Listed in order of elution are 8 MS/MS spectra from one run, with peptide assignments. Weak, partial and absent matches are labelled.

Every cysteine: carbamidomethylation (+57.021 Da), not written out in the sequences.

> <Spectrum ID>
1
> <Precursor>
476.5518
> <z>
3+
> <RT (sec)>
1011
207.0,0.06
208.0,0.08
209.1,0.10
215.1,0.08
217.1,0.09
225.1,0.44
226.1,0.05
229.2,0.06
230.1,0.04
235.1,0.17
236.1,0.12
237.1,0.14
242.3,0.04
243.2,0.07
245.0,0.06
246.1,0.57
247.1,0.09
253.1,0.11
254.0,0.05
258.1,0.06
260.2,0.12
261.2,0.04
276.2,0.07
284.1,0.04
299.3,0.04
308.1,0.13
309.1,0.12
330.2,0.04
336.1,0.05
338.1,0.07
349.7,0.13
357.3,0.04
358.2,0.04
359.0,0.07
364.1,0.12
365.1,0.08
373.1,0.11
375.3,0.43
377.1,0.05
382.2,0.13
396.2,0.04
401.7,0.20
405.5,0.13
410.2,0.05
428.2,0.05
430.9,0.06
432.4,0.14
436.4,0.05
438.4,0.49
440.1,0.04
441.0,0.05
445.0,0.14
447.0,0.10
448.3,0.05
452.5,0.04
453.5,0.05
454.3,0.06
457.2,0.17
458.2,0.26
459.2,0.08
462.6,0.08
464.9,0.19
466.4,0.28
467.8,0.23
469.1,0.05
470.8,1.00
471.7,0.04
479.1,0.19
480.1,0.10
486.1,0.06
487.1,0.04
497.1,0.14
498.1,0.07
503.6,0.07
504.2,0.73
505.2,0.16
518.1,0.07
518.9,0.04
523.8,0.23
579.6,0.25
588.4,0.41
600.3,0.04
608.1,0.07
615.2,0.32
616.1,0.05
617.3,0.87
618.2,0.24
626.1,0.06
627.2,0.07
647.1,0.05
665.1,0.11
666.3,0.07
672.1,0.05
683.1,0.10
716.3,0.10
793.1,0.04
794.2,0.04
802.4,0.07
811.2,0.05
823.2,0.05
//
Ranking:
1. N[Deamidated]HEDEGKLEEAR (confidence 0.98)
Error: +0.8 ppm | Bonds covered: 10 of 11 | Protein match: Serine hydroxymethyltransferase (glyA, P39148) | Order not fixed by the main ion series: A11-R12
Interpreted peaks: a2+ at 225.1; b2-H2O+ at 235.1; y2+ at 246.1; b2+ at 253.1; b3-H2O+ at 364.1; y6++ at 373.1; y3+ at 375.3; b3+ at 382.2; y7++ at 401.7; y11+++ at 438.4; b8++ at 462.6; y8++ at 466.4; parent-H2O+++ at 470.8; b4-H2O+ at 479.1; b4+ at 497.1; y4+ at 504.2; y4+ isotope at 505.2; y9++ at 523.8; y10++ at 588.4; b5-H2O+ at 608.1; y5+ at 617.3; y5+ isotope at 618.2; b5+ at 626.1; y7+ at 802.4; b7+ at 811.2

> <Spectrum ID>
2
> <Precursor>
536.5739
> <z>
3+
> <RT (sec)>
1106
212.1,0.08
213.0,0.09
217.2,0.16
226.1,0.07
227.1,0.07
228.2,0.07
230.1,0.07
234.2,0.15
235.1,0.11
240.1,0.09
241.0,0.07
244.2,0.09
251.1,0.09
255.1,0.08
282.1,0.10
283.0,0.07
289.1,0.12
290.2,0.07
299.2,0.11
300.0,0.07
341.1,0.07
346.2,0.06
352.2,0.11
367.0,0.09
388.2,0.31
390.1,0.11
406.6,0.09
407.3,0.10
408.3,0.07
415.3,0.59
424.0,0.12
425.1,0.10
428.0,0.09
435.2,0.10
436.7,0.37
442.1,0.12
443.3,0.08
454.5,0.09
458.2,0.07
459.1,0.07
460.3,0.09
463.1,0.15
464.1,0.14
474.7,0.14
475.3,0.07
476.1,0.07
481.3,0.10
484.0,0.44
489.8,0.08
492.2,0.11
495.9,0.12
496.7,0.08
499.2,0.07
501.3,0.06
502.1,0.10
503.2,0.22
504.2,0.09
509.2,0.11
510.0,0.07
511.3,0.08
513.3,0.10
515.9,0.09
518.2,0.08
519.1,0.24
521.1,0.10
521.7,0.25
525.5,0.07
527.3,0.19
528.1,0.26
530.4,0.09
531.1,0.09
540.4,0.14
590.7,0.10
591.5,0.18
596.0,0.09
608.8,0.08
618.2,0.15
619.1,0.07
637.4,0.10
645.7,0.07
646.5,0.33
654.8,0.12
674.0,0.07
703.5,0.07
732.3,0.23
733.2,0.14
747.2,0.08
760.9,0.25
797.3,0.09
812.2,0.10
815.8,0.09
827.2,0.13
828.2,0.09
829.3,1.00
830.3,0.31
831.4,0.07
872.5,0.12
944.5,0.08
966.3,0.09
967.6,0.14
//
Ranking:
1. NSDQ[Ammonia-loss]TIHPNDDVNR (confidence 0.40)
2. N[Ammonia-loss]SDQTIHPNDDVNR (confidence 0.30)
These differ only in where the modification sits.
Interpreted peaks for the first candidate: y2+ at 289.1; y3+ at 388.2; b7++ at 390.1; y7++ at 415.3; y8++ at 484.0; b9++ at 495.9; y4+ at 503.2; y4+ isotope at 504.2; y9++ at 540.4; y10++ at 590.7; y5+ at 618.2; y5+ isotope at 619.1; y11++ at 646.5; y6+ at 732.3; y6+ isotope at 733.2; y13++ at 747.2; y7+ at 829.3; y7+ isotope at 830.3; y8+ at 966.3

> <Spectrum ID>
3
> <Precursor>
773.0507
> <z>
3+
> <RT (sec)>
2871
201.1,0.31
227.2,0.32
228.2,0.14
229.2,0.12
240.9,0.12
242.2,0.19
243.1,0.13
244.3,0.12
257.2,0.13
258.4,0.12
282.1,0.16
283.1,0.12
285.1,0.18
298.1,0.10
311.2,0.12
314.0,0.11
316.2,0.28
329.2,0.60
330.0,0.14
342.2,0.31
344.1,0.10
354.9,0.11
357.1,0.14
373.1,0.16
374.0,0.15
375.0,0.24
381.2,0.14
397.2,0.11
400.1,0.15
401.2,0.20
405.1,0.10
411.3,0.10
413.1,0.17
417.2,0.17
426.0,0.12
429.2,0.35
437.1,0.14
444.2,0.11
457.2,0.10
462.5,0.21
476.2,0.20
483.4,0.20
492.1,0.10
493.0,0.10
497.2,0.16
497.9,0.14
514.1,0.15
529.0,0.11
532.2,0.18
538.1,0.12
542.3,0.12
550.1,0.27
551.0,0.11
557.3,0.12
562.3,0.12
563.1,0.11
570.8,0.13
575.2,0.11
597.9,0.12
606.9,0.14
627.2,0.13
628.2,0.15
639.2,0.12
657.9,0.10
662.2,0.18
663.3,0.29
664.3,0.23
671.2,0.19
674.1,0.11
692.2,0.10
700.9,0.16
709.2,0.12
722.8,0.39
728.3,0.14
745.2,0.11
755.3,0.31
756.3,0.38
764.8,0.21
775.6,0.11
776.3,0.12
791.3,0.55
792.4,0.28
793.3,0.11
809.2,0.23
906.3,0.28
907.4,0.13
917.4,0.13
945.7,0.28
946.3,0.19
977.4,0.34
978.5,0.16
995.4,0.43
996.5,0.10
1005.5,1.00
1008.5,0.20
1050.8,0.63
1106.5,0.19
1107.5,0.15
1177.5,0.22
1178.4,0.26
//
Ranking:
1. SIQVGSHFHFAEAN[Deamidated]GALLFDR (confidence 0.98)
Error: +0.7 ppm | Bonds covered: 12 of 20 | Protein match: Urease subunit beta (ureB, P71035) | Order not fixed by the main ion series: S1-I2, G5-H7, A11-E12, A13-N14, G15-A16, F19-R21
Interpreted peaks: b2+ at 201.1; b3+ at 329.2; b8++ at 429.2; y3+ at 437.1; b9++ at 497.2; y4-H2O+ at 532.2; y4+ at 550.1; y4+ isotope at 551.0; b10++ at 570.8; y5+ at 663.3; b7-NH3+ at 692.2; b7+ at 709.2; b14-H2O++ or b14-NH3++ at 755.3; y7+ at 791.3; y17++ at 945.7; y9+ at 977.4; y9+ isotope at 978.5; y18++ at 995.4; b19-H2O++ at 1005.5; y10+ or y20-H2O++ at 1106.5; y11+ at 1177.5

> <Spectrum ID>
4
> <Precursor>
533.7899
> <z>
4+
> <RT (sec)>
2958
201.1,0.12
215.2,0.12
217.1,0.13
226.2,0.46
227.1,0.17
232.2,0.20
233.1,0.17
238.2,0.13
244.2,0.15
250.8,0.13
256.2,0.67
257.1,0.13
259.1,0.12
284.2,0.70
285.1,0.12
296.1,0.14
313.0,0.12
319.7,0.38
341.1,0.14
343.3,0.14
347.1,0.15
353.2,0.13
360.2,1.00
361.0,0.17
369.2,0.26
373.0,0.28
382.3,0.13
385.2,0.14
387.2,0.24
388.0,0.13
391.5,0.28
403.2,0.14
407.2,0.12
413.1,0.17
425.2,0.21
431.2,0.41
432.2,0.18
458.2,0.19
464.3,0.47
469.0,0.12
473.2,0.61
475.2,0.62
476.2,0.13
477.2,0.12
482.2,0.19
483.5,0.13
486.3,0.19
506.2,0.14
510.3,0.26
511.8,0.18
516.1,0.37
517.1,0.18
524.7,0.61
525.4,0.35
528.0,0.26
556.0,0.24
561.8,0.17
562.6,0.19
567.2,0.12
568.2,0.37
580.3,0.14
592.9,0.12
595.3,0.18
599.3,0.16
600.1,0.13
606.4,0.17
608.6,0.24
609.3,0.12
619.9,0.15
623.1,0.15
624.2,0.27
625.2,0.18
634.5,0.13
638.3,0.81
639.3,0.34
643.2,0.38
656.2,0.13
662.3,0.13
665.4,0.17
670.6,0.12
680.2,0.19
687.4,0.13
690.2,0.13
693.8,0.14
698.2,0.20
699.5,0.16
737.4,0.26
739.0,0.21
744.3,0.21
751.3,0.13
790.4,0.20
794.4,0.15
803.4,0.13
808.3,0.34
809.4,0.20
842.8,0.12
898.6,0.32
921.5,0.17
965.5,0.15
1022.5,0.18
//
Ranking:
1. ST[Dehydrated]IFPQFIGHTIAVYDGRK (confidence 0.50)
2. S[Dehydrated]TIFPQFIGHTIAVYDGRK (confidence 0.35)
These differ only in where the modification sits.
Protein match: Small ribosomal subunit protein uS19 (rpsS, P21476)
Interpreted peaks for the first candidate: a3+ at 256.2; b3+ at 284.2; y5++ at 319.7; y3+ at 360.2; y3+ isotope at 361.0; b4-H2O+ at 413.1; b4+ at 431.2; y4+ at 475.2; y4+ isotope at 476.2; y9++ at 511.8; b10++ at 556.0; y15+++ at 568.2; y10++ at 580.3; b11++ at 606.4; y5+ at 638.3; y5+ isotope at 639.3; b6+ at 656.2; y12++ at 665.4; y6+ at 737.4; y13++ or b14-H2O++ at 739.0; b7+ at 803.4; y7+ at 808.3; y7+ isotope at 809.4; y8+ at 921.5; y9+ at 1022.5

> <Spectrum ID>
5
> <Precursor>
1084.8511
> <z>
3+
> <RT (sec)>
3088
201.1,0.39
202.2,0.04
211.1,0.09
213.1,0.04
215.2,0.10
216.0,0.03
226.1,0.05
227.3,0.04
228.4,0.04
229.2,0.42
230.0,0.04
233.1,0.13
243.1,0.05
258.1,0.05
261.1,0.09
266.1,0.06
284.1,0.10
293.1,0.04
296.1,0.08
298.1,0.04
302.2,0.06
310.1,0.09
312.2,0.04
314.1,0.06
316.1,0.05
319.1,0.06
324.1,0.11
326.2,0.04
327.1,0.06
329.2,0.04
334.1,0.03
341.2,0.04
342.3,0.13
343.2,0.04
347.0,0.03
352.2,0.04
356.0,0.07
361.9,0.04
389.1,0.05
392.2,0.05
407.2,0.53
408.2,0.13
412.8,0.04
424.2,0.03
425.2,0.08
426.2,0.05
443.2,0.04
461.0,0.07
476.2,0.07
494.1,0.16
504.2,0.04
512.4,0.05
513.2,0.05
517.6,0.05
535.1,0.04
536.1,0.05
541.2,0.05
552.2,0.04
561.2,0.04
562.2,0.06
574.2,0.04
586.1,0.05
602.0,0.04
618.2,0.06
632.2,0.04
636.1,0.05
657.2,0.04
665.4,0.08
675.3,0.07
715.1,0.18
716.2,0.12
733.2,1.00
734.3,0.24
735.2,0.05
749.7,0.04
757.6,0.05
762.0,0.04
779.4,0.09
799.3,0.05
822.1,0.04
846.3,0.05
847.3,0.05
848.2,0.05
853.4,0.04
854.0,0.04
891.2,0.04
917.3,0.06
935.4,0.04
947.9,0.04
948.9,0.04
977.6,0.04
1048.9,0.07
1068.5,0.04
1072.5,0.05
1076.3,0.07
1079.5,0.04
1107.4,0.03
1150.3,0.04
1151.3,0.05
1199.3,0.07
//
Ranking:
1. EVITSYPYFQENPSHVWEQAIPNDPYK as its M+1 isotope (confidence 0.95)
Bonds covered: 7 of 26 | Protein match: Protein RocB (rocB, P39635) | Order not fixed by the main ion series: E1-V2, S5-A20, P22-D24, Y26-K27
Interpreted peaks: a2+ at 201.1; b2-H2O+ at 211.1; b2+ at 229.2; y2+ at 310.1; b3-H2O+ at 324.1; b3+ at 342.3; y3+ at 407.2; y3+ isotope at 408.2; b4+ at 443.2; y6+ at 733.2; y6+ isotope at 734.3; y7+ at 846.3

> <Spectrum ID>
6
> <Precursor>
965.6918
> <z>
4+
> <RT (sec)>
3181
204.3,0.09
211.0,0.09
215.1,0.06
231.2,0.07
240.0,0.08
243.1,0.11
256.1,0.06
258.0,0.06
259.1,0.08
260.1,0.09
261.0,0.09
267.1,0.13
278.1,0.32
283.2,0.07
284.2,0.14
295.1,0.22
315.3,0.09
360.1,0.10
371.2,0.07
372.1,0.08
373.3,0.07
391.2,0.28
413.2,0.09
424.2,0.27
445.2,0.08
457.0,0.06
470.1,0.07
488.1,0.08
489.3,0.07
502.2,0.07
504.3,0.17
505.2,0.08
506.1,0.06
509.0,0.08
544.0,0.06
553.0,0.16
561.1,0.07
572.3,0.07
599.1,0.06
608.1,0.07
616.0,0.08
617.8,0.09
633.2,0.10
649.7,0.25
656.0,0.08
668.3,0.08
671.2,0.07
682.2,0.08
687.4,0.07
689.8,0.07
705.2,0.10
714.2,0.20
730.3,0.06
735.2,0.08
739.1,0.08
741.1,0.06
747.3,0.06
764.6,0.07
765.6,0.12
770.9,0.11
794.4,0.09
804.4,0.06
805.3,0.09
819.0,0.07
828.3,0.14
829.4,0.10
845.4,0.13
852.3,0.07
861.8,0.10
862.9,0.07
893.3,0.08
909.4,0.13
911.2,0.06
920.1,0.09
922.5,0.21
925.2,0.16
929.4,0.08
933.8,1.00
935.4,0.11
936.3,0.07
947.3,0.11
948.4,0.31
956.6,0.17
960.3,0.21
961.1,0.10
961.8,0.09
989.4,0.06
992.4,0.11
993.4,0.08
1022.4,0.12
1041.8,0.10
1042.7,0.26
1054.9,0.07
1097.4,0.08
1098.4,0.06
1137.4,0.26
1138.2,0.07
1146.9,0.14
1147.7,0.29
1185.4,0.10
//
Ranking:
1. SSSM[Oxidation]YYQQMELTTPIVNFNGAFVHHPQDDSWGR as its M+1 isotope (confidence 0.85)
2. SSSMYYQQM[Oxidation]ELTTPIVNFNGAFVHHPQDDSWGR as its M+1 isotope (confidence 0.10)
These differ only in where the modification sits.
Bonds covered: 5 of 32 | Protein match: 5-amino-6-(5-phospho-D-ribitylamino)uracil phosphatase YitU (yitU, P70947) | Order not fixed by the main ion series: S1-Y5, Y6-V16, F18-H24, P26-R33
Interpreted peaks for the first candidate: y2-NH3+ at 215.1; b4-H2O+ at 391.2; b5+ at 572.3; y6+ or b6+ at 735.2; b7-H2O+ or y7-H2O+ at 845.4; y16++ at 935.4; y8+ at 960.3; y17++ at 992.4; y9+ at 1097.4; y9+ isotope at 1098.4

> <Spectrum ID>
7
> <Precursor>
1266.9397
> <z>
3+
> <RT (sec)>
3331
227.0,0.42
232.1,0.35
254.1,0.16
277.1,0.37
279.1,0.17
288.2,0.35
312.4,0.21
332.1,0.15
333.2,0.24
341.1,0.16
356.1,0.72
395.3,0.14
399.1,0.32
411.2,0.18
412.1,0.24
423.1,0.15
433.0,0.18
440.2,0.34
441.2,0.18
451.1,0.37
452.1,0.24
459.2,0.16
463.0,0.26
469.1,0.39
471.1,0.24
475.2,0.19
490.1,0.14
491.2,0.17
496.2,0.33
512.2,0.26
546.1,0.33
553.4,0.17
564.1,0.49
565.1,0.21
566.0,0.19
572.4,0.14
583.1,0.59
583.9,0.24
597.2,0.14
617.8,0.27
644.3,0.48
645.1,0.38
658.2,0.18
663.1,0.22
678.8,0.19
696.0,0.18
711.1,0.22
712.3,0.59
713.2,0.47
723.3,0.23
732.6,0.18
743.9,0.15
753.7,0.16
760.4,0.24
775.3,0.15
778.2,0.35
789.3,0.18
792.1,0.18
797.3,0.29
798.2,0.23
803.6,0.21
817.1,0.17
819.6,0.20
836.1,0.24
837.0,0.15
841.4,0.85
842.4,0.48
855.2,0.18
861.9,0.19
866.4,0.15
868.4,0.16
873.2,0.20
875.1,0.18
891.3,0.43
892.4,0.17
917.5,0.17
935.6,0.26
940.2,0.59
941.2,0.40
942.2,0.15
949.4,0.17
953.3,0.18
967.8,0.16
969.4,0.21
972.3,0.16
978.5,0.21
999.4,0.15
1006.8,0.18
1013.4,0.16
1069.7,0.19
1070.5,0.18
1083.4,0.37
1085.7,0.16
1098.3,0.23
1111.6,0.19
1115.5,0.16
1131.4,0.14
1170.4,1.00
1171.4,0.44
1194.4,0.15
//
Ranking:
1. TADYIVDLGPEGGAGGGTIVASGTPEEITEVEESYTGR as its M+1 isotope (confidence 0.90)
Bonds covered: 14 of 37 | Protein match: UvrABC system protein A (uvrA, O34863) | Order not fixed by the main ion series: T1-D3, G9-I28, T29-E30, G37-R38
Interpreted peaks: y2+ at 232.1; b3+ at 288.2; y3+ at 333.2; b4+ at 451.1; y4+ at 496.2; b5-H2O+ at 546.1; b5+ at 564.1; b5+ isotope at 565.1; y5+ at 583.1; y5+ isotope at 583.9; b6+ at 663.1; y6+ at 712.3; b7+ at 778.2; y7+ at 841.4; y7+ isotope at 842.4; b8+ at 891.3; b8+ isotope at 892.4; y8+ at 940.2; y8+ isotope at 941.2; y10+ at 1170.4; y10+ isotope at 1171.4

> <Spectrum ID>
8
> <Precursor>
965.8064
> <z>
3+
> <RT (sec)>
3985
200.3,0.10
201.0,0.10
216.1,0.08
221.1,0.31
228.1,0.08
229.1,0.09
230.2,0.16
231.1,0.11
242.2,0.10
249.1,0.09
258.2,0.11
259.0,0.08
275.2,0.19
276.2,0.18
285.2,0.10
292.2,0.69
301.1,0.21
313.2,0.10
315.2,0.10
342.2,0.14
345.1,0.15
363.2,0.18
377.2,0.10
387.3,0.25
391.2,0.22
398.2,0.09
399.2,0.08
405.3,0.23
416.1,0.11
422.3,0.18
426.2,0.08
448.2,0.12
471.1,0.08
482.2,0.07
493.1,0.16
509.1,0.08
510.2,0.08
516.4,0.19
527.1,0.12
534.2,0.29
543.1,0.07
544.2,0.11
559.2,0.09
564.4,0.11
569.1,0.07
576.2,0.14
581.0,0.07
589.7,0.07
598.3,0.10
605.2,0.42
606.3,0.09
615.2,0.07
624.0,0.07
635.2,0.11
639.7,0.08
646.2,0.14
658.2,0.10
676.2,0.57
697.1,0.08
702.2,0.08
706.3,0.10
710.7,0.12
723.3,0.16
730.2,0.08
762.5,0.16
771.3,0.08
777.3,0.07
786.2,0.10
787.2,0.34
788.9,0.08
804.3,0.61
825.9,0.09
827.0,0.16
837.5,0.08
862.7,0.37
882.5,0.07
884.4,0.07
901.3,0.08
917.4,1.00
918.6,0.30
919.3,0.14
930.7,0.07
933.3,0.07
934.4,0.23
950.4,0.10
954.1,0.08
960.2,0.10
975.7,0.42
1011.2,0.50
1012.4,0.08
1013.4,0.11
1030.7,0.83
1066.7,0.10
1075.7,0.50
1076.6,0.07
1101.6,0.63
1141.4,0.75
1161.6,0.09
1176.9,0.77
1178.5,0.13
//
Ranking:
1. AQTN[Deamidated]QAMEALIAETERACEAAAAAFGAK (confidence 0.70)
2. AQ[Deamidated]TNQAMEALIAETERACEAAAAAFGAK (confidence 0.15)
Protein match: M20 peptidase aminoacylase family protein (amhX, A0AAQ3ERK8)
Interpreted peaks for the first candidate: y3-NH3+ at 258.2; y3+ at 275.2; b3+ at 301.1; b4-H2O+ at 398.2; b4+ at 416.1; y4+ at 422.3; y5+ at 493.1; b5+ at 544.2; y6+ at 564.4; b6-NH3+ at 598.3; b6+ at 615.2; y7+ at 635.2; y8+ at 706.3; y15++ at 762.5; y9+ at 777.3; y16++ at 827.0; y17++ at 862.7; y19++ at 975.7; y20++ at 1011.2; y21-H2O++ or y11+ at 1066.7; y21++ at 1075.7; y22++ at 1141.4; y23++ at 1176.9

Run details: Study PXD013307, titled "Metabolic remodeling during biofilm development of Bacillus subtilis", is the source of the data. Sample species: Bacillus subtilis subsp. subtilis NCIB 3610 = ATCC 6051 = DSM 10. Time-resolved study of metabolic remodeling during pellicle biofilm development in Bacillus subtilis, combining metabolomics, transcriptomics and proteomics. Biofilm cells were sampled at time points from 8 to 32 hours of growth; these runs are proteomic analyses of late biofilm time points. Cell pellets lysed in 6 M guanidine HCl with heating, methanol precipitation, reduction/alkylation (TCEP/CAA) in urea, overnight trypsin digestion, Strata-X desalting; peptides analysed by nanoLC-MS/MS on Orbitrap instruments. Sample conditions: strain: NCIB 3610; material: pellicle biofilm cells; time: 32 h. Proteolytic enzyme: trypsin. The fragmentation method was HCD. Fragment masses are of low resolution, good to about 0.5 m/z.